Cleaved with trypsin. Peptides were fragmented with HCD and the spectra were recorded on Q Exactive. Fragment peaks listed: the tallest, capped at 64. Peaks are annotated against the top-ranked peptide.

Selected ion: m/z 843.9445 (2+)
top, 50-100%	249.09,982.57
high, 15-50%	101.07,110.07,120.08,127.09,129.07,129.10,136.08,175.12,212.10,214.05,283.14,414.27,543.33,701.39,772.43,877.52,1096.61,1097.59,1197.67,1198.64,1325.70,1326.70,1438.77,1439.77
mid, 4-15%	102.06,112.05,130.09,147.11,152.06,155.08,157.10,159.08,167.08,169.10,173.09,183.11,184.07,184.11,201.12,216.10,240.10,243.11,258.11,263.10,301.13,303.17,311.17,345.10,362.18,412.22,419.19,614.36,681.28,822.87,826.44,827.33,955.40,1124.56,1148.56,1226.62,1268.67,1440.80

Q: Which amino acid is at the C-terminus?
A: Arginine, R.

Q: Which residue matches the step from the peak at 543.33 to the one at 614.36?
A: The distance between the peaks is 71.03, which fits the residue mass of alanine (A), 71.04.

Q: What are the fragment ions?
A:
- y1, 175.12
- y5, 543.33
- y6, 614.36
- y7, 701.39
- y8, 772.43
- y10, 982.57
- y11, 1096.61
- y12, 1197.67
- y13, 1268.67
- y14, 1325.70
- b2, 249.09
- b3, 362.18
- b4, 419.19
- internal GA-28, 101.07
- internal PG-28, 127.09
- internal GA, 129.07
- internal PG, 155.08
- internal AS, 159.08
- internal AP, 169.10
- internal AT, 173.09
- internal NP-28, 184.11
- internal NP, 212.10
- internal TN, 216.10
- y14 M+1, 1326.70

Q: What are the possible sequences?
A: TM[+15.9949]IGATNPLASAPGTLR
Match confidence: near certain